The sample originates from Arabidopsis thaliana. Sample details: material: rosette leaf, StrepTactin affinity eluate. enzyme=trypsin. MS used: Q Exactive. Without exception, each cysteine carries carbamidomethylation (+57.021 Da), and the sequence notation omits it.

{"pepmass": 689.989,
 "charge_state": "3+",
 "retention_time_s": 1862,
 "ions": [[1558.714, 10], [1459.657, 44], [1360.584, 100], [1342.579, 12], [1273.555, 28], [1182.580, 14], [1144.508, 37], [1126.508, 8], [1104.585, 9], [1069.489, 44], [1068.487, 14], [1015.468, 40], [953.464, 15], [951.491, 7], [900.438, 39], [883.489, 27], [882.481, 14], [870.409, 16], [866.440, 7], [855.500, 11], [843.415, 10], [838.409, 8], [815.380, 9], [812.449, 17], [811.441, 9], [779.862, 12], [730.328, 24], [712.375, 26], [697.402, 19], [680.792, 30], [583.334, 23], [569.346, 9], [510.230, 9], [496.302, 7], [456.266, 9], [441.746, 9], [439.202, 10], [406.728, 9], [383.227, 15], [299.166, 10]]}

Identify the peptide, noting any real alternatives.
YFQAVVSEEDGMESIAHR
Reliability: 99%

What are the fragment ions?
439.202	b3
496.302	y4
510.230	b4
583.334	y5
680.792	y12(2+)
712.375	y6
730.328	y13(2+)
779.862	y14(2+)
815.380	y15(2+)
843.415	y7
870.409	y16-H2O(2+)
900.438	y8
1015.468	y9
1126.508	y10-H2O
1144.508	y10
1273.555	y11
1342.579	y12-H2O
1360.584	y12
1459.657	y13
1558.714	y14

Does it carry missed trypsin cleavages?
No.

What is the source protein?
Haloacid dehalogenase-like hydrolase (HAD) superfamily protein (Q8LBE2), residues 249 to 266 (other genes whose proteins hold it: 2).